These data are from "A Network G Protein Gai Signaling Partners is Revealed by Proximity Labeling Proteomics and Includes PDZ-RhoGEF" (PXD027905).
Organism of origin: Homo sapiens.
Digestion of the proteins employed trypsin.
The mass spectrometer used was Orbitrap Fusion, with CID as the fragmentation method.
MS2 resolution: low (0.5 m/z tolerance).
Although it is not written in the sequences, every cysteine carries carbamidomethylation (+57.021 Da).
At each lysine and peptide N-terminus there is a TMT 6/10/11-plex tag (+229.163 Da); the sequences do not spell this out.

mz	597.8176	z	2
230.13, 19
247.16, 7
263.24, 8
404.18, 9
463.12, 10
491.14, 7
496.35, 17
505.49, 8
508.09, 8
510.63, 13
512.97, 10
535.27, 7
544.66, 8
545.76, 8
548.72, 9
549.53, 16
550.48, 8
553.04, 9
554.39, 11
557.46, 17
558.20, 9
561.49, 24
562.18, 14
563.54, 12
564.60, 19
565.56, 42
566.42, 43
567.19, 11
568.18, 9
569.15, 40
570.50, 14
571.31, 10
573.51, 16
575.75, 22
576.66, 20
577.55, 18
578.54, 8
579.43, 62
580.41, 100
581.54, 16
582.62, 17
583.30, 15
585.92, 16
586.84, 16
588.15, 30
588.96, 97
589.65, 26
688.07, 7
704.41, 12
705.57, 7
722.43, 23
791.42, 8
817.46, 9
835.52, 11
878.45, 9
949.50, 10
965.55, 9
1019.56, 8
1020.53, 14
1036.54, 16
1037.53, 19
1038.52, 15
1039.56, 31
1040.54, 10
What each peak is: y7+ = 704.41; y8+ +S = 791.42; y9+ +S = 878.45; b2+ +SS = 404.18; b3+ +S = 491.14; b6+ +SGS = 722.43; b7+ +L = 835.52; b8+ +N = 949.50; b9+ +A = 1020.53; b7-H2O+ = 817.46; a3+ = 463.12; precursor-H2O++ = 588.96
Possible sequences: {"SSSSGSLNAR": "90%"}
Mods: only the fixed ones
Elemental formula: C44[13C]4H84N15[15N]O19
Calculated mass: 1193.6203 Da
Precursor error: +0.3 ppm
Share of listed intensity explained: 19%
Bonds covered: 7 of 9
Taxon: Homo sapiens
Neutral mass: 1193.621 Da